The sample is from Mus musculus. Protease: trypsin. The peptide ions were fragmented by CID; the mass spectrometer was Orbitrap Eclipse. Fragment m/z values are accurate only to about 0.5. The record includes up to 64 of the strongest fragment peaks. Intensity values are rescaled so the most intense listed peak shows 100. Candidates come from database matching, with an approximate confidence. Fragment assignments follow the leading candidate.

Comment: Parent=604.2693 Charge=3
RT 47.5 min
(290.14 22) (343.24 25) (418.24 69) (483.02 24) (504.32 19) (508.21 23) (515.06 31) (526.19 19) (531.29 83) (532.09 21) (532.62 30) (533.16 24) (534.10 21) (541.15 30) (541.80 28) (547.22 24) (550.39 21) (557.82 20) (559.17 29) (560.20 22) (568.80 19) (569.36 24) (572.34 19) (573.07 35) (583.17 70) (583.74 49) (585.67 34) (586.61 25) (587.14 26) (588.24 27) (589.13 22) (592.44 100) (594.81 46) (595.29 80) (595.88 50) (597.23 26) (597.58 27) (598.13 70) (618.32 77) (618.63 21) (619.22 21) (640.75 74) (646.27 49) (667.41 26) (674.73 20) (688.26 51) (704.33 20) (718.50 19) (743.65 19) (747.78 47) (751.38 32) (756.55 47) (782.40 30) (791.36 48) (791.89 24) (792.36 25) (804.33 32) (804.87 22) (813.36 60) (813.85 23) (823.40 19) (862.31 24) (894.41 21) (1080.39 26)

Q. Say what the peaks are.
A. 290.14 = y2 +DR | 418.24 = y3 +Q | 531.29 = y4 +L | 618.32 = y5 +S | 532.62 = y9(2+) | 583.17 = y10(2+) +T | 704.33 = y12(2+) +EI | 747.78 = y13(2+) +S | 813.36 = y14(2+) +M | 533.16 = b5 | 646.27 = b6 +I | 862.31 = b8 +TD | 1080.39 = b10 +DC | 541.15 = b10(2+) | 597.23 = b11(2+) +L | 640.75 = b12(2+) +S | 588.24 = b11-H2O(2+) | 688.26 = b13-H2O(2+) | 532.09 = y4 iso1

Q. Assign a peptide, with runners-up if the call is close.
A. GQMSEITDDCLSLQDR (0.99)